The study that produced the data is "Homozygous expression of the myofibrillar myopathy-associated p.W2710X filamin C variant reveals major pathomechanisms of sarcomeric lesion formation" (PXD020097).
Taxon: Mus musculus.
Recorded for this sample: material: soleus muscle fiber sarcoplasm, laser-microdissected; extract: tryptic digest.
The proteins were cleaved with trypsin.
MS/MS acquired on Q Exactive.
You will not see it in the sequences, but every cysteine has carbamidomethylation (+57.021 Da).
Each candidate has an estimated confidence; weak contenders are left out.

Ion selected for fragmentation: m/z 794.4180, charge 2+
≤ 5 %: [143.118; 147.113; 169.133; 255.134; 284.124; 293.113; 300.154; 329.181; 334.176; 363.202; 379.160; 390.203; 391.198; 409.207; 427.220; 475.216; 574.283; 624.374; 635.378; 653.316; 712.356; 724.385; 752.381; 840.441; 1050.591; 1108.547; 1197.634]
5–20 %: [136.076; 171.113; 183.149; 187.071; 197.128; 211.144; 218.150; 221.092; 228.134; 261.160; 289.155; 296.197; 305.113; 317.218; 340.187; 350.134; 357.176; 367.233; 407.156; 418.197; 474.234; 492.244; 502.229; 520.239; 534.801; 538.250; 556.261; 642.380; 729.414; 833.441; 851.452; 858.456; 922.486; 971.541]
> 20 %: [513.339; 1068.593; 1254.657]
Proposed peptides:
#1 YGIGEPLESEPVVAK | 0.99
Modifications: none
Theoretical neutral mass: 1586.8192 Da
Mass error: +1.4 ppm
Matched intensity: 77%
Bond coverage: 12 of 14
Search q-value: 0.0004
From protein: Titin (Ttn, A2ASS6)
Species: Mus musculus
Residues the ladder does not order: Y1-G2, P11-V12
Fragment matches:
147.113	y1
218.150	y2
317.218	y3
513.339	y5
642.380	y6
729.414	y7
858.456	y8
971.541	y9
1068.593	y10
534.801	y10²⁺
1197.634	y11
1254.657	y12
221.092	b2
334.176	b3
391.198	b4
520.239	b5
624.374	y6-H2O
840.441	y8-H2O
1050.591	y10-H2O
502.229	b5-H2O
363.202	a4
492.244	a5
143.118	int GI-CO
169.133	int PV-CO
171.113	int GI
183.149	int PL-CO
187.071	int GE
197.128	int PV
211.144	int PL
228.134	int GIG
284.124	int GEP
296.197	int PVV
300.154	int IGE
340.187	int EPL
357.176	int GIGE
367.233	int PVVA
427.220	int PLES
556.261	int PLESE
653.316	int PLESEP
136.076	imm. Y